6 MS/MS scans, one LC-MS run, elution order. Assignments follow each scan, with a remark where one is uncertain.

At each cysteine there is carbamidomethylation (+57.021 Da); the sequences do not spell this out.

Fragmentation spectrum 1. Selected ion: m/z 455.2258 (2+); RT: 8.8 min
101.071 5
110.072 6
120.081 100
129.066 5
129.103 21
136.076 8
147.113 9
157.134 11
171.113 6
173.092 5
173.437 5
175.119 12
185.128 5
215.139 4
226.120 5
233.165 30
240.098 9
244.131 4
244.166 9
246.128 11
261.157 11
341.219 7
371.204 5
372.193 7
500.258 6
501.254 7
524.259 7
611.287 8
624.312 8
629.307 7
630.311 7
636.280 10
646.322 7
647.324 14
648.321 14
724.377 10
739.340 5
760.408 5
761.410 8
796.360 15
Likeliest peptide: LGDTQYGR
Posterior probability: 90%
Close rivals: n/a
Peak identities:
- y7, 796.360
- y1, 175.119
- y5, 624.312
- imm. Y, 136.076
- b2, 171.113
- y6, 739.340
- imm. Q, 101.071

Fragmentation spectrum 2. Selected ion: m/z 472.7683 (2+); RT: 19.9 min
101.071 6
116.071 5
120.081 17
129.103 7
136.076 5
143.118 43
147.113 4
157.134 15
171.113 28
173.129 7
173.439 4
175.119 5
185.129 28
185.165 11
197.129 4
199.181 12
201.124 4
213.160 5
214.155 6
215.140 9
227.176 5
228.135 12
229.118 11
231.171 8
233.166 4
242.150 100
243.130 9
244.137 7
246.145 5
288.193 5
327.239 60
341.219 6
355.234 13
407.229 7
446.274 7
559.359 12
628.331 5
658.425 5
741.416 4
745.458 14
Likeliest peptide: VLERHYK
Posterior probability: 35%
Close rivals: VLEVLEDK (20%)
The fragments do not clearly separate these candidates.
Peak identities under the best match:
- a2, 185.165
- y1-H2O, 129.103
- b2, 213.160
- imm. Y, 136.076
- y1, 147.113

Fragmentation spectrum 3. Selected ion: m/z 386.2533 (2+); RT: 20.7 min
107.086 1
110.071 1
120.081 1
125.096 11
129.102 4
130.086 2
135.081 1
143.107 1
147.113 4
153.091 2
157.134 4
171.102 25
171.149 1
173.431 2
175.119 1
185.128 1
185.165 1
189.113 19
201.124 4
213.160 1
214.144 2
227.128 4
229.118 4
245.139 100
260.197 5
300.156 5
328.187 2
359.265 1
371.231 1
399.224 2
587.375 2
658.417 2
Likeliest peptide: LADLVLK
Posterior probability: 90%
Close rivals: n/a
Peak identities:
- b3, 300.156
- y2, 260.197
- a2, 157.134
- y1, 147.113
- y1-H2O, 129.102
- y6, 658.417
- y1-NH3, 130.086
- y5, 587.375
- b2, 185.128
- y3, 359.265

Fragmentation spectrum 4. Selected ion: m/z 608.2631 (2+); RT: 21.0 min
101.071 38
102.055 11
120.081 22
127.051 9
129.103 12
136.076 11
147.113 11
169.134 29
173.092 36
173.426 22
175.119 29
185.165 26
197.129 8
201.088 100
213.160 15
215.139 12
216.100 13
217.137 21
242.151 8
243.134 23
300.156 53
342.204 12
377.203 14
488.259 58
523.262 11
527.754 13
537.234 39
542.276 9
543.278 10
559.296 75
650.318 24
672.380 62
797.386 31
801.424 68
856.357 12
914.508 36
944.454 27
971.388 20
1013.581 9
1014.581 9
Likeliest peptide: LMDSMDSFNR
Posterior probability: 90%
Close rivals: n/a
Peak identities:
- y1, 175.119
- imm. F, 120.081
- a2, 217.137
- y8, 971.388
- y7, 856.357
- y4, 523.262

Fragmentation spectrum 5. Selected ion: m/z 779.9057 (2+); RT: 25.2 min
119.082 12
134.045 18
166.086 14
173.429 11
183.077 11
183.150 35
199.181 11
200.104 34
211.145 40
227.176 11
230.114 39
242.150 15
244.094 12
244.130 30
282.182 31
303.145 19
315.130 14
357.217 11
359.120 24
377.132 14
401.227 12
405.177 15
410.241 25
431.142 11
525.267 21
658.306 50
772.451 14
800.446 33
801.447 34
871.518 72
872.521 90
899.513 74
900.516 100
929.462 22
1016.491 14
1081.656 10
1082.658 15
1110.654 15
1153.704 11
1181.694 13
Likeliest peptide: TQLSLSPEELDQAK
Posterior probability: 60%
Close rivals: n/a
Peak identities:
- b2, 230.114
- y8, 929.462
- y9, 1016.491
Probably co-isolated: YRPLAQAVPLAQDD (2+), giving y1 134.045, y3 377.132, y6 658.306, b7 800.446, b8 899.513

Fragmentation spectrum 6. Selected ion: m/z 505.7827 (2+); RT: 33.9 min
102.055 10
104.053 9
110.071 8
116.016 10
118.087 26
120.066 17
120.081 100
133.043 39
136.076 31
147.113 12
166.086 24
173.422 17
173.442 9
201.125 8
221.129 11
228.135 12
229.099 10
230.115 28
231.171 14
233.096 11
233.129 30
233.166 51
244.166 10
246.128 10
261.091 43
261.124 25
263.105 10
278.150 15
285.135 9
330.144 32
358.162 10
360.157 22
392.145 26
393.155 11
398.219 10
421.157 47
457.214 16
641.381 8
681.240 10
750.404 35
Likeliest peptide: FIFDELVK
Posterior probability: 90%
Close rivals: n/a
Peak identities:
- imm. F, 120.081
- a2, 233.166
- y6, 750.404
- FDE internal, 392.145
- y1, 147.113
- DEL internal, 358.162
- imm. E, 102.055

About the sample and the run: The material is from Arabidopsis thaliana. The sample: strain: T87 cell line; material: cultured cells; genotype: stably expressing 3xFLAG-10xHis-NRPE1 and GFP; extract: anti-FLAG affinity purified Pol V complex; medium: JPL3 medium. The proteins were cleaved with trypsin. MS/MS on Q Exactive, fragmentation by HCD.